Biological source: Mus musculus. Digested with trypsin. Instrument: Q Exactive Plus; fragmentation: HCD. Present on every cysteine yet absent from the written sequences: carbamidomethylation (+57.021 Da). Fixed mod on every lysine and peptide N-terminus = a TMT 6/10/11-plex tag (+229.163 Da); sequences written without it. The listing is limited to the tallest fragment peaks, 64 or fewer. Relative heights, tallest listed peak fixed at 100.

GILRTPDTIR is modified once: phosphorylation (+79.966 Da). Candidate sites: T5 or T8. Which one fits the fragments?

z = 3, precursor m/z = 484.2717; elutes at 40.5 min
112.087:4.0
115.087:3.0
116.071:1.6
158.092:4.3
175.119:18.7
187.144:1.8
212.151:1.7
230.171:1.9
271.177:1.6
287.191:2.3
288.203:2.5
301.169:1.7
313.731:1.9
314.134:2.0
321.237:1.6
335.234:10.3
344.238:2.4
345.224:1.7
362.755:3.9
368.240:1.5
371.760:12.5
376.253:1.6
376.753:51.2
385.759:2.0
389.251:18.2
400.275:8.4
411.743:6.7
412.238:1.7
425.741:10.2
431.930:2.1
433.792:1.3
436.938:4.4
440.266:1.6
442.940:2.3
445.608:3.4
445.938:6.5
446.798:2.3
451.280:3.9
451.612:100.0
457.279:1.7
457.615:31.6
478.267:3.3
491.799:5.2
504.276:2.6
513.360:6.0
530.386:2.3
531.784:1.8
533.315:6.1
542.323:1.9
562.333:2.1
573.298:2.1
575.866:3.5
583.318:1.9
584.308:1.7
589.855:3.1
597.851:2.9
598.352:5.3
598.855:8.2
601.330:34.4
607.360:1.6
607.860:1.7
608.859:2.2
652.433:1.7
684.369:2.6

GILRT(+79.97)PDTIR, with T5 as the site. The evidence from y3 at 389.251, b5++ at 425.741 and y5 at 601.330 fits T5 and not T8.

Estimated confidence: very strong
Peak assignments: immonium R-NH3 = 112.09; y1-NH3 = 158.09; y1 = 175.12; whole tag = 230.17; y2-NH3 = 271.18; b1 = 287.19; y2 = 288.20; y5++ = 301.17; internal PDT = 314.13; b4++ = 335.23; b5-H3PO4++ = 376.75; y3 = 389.25; b2 = 400.28; b5++ = 425.74; parent-H3PO4+++ = 451.61; parent-H2O+++ = 478.27; y4 = 504.28; b3 = 513.36; b7++ = 531.78; b8-H3PO4++ = 533.32; b8-H2O++ = 573.30; y5-H2O = 583.32; y5-NH3 = 584.31; b9-H3PO4++ = 589.86; y5 = 601.33; b4-NH3 = 652.43; y6-H3PO4 = 684.37